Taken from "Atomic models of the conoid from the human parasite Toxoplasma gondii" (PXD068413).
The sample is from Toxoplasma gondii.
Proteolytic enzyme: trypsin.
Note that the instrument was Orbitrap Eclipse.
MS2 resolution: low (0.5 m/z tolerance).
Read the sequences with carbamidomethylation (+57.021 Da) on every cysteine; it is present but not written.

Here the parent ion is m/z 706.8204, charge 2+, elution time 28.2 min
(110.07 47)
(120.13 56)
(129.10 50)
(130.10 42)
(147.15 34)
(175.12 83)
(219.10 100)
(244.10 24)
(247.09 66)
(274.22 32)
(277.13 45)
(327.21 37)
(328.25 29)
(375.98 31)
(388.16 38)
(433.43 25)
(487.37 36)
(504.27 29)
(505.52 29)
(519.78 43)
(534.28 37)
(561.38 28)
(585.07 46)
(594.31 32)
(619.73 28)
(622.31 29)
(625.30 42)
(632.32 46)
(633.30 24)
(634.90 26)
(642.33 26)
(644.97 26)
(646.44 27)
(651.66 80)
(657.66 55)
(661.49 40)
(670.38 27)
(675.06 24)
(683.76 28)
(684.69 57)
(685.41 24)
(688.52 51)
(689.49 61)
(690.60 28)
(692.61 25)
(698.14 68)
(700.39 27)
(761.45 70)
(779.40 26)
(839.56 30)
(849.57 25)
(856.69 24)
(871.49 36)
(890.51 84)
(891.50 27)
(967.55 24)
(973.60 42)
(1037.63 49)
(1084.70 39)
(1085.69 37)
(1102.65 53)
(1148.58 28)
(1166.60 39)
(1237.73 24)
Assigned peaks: 175.12 (y1), 274.22 (y2), 504.27 (y4), 632.32 (y5), 761.45 (y6), 890.51 (y7), 1037.63 (y8), 1166.60 (y9), 657.66 (y10++), 247.09 (b2), 1148.58 (y9-H2O), 219.10 (a2), 698.14 (precursor-H2O++), 120.13 (Imm-F), 633.30 (y5 iso1)
Matches:
1) VFEM(ox)EEQTEVR: near certain
Elemental formula: C59H93N15O23S | Precursor mass error: -1.9 ppm | Bonds covered: 9 of 10 | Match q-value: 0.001 | Precursor neutral mass: 1411.626 Da